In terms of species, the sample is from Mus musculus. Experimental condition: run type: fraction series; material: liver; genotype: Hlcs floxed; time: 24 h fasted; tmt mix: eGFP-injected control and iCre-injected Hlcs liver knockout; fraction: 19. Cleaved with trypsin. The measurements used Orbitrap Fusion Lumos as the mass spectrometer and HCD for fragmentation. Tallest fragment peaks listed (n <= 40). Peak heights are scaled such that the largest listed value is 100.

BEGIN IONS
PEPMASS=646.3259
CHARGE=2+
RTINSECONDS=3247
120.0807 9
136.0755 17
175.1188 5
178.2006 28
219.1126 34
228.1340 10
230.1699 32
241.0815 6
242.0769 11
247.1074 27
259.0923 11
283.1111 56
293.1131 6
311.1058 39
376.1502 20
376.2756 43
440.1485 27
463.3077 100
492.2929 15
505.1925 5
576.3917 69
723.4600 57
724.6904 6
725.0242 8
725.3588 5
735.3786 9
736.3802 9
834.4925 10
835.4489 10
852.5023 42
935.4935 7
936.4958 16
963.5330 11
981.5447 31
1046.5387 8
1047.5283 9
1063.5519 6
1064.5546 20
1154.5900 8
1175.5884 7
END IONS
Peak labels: 120.0807 (immonium F), 136.0755 (immonium Y), 230.1699 (intact tag), 241.0815 (internal-EE-H2O), 247.1074 (b2-CH4SO), 259.0923 (internal-EE), 283.1111 (a2), 293.1131 (internal-YE), 311.1058 (b2), 376.1502 (b3-CH4SO), 376.2756 (y1), 440.1485 (b3), 463.3077 (y2), 505.1925 (b4-CH4SO), 576.3917 (y3), 723.4600 (y4), 834.4925 (y5-H2O), 852.5023 (y5), 963.5330 (y6-H2O), 981.5447 (y6)
Peptide call: M[+15.9949]YEEFLSK[+229.1629] - near certain
Molecular formula: C56[13C]4H91N10[15N]O18S | Monoisotopic mass: 1290.6369 Da | Mass error: +0.3 ppm | Share of listed intensity explained: 73% | Backbone bonds with an ion: 6 of 7 | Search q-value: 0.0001 | Neutral mass: 1290.637 Da | Residues the ladder does not order: M1-Y2